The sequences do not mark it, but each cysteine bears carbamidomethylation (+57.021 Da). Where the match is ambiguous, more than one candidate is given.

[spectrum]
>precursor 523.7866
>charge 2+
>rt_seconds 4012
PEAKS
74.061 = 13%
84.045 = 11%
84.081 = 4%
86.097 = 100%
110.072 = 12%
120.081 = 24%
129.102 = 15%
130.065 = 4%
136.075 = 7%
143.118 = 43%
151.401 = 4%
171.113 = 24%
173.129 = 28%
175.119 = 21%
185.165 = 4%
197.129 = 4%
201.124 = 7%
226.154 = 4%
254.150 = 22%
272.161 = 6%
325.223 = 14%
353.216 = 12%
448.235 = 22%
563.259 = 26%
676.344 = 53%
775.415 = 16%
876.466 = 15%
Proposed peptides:
1. GLTVLDAMAR | firm
Theoretical neutral mass: 1045.5590 Da
Error: -0.4 ppm
Share of listed intensity explained: 79%
Backbone bonds with an ion: 6 of 9
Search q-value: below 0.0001
Measured neutral mass: 1045.559 Da
Matched peaks: immonium T 74.061 | immonium L/I 86.097 | a2 143.118 | b2 171.113 | int. TV-CO 173.129 | y1 175.119 | int. TV 201.124 | b3-H2O 254.150 | b3 272.161 | b4-H2O 353.216 | y4 448.235 | y5 563.259 | y6 676.344 | y7 775.415 | y8 876.466

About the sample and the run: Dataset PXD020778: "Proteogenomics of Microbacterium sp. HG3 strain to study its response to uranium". Species: Microbacterium sp. Recorded for this sample: strain: HG3. The enzyme used for digestion was trypsin. Which instrument? Q Exactive HF.